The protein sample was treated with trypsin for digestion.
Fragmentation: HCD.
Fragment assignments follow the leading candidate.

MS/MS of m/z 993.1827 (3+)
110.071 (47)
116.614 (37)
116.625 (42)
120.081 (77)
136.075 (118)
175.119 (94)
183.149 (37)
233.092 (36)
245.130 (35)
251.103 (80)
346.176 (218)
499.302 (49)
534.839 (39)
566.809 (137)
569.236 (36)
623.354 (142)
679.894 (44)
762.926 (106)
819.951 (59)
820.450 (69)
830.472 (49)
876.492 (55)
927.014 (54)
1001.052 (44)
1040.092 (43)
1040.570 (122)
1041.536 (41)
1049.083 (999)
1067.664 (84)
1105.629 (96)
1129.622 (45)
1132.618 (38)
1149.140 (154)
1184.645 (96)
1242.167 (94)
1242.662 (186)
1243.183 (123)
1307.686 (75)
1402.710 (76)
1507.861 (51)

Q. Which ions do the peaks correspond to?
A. 120.081 -> imm(F) | 136.075 -> imm(Y) | 175.119 -> y1 | 233.092 -> b2-18 | 245.130 -> internal IM | 251.103 -> b2 | 346.176 -> b3-18 | 499.302 -> y4 | 762.926 -> y14^2 | 819.951 -> y15^2 | 820.450 -> y15^2 isotope | 876.492 -> y16^2 | 927.014 -> y17^2 | 1040.570 -> y19-17^2 | 1049.083 -> y19^2 | 1067.664 -> y9 | 1105.629 -> y20^2 | 1149.140 -> y21^2 | 1184.645 -> y22^2 | 1242.167 -> y23^2 | 1242.662 -> y23^2 isotope | 1307.686 -> y24^2

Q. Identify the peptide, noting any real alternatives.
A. YSIMDASLPFTINPSTGDIVISRPLNR
Est. probability: 0.99